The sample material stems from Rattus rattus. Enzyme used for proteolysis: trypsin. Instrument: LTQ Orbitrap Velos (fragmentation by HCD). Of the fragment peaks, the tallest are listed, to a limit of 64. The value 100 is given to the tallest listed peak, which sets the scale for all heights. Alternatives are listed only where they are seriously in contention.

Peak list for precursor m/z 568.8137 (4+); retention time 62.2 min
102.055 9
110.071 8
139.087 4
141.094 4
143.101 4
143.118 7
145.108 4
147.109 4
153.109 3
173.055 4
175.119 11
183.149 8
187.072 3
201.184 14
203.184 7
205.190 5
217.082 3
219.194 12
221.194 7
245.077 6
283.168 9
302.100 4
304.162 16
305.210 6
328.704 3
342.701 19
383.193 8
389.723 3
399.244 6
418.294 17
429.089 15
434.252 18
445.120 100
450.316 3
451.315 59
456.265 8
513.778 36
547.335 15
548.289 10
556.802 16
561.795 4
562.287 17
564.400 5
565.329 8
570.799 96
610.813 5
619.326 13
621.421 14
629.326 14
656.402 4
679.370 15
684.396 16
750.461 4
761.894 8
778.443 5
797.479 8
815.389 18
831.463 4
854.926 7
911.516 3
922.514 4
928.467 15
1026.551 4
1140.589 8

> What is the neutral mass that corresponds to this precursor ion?
It comes to 2271.226 Da, via (m/z − 1.00728) × 4.

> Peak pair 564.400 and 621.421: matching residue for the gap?
Spacing 57.021 -> glycine (G), residue mass 57.021.

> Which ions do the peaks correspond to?
mz,ion
102.055,Imm-E
110.071,Imm-H
173.055,int(GD)
187.072,int(EG)
217.082,int(DE-CO)
245.077,int(DE)
302.100,int(GDE)
305.210,intact tag
342.701,b3²⁺
383.193,int(PLGD)
399.244,b4²⁺
434.252,b1
451.315,y1
456.265,b5²⁺
513.778,b6²⁺
547.335,b2
561.795,b7-H2O²⁺
562.287,b7-NH3²⁺
564.400,y2
570.799,b7²⁺
610.813,b8-NH3²⁺
619.326,b8²⁺
621.421,y3
656.402,a3
684.396,b3
750.461,y4
761.894,b11²⁺
797.479,b4
854.926,b13²⁺
911.516,b5
922.514,y6
1026.551,b6
1140.589,b7

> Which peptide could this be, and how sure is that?
- [+304.2054]-ELHLNDNPLGDEGLK[+304.2054], secure
Likely co-fragmented peptide: [+304.2054]-IM[+15.9949]NVIGEPIDER, charge 3, m/z 569.31; its peaks: y1 175.119, y2 304.162, b2 565.329, y5 629.326, b3 679.370, b4 778.443, y7 815.389, y8 928.467